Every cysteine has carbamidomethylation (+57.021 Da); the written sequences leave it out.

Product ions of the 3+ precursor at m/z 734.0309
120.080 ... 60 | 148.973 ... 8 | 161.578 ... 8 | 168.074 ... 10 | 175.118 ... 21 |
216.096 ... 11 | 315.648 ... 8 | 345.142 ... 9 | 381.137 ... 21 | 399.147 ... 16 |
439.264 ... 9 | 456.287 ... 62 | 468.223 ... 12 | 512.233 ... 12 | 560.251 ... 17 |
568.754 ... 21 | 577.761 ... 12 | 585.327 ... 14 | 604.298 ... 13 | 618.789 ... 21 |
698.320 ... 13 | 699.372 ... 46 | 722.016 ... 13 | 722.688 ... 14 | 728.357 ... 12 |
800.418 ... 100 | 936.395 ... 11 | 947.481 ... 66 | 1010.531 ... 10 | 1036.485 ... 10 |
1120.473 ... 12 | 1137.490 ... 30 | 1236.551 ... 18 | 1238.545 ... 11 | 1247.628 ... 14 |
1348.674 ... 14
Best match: QGETLWHTSNVFTNEPALR (confidence 0.99)
Molecular formula: C97H146N28O31 | Mass error: -0.0 ppm | Matched intensity: 78% | Cleavages seen: 9 of 18 | Neutral mass: 2199.071 Da | Residues the ladder does not order: Q1-H7, S9-N10, P16-L18
Ions assigned:
mz,ion
800.42,y_7
947.48,y_8
456.29,y_4
120.08,imm(F)
699.37,y_6
1137.49,b_10-NH3
618.79,b_11-NH3^2
175.12,y_1
568.75,b_10-H2O^2
1236.55,b_11-NH3
399.15,b_4-NH3
1348.67,y_12
1247.63,y_11
585.33,y_5
698.32,b_6-NH3
512.23,b_5-NH3
468.22,b_8-H2O^2
577.76,b_10^2
728.36,precursor-NH3^3
216.10,internal TN
168.07,b_2-H2O
439.26,y_4-NH3

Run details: Protease for the digest: trypsin. For these measurements the instrument was Orbitrap Exploris 480 and fragmentation was done by HCD.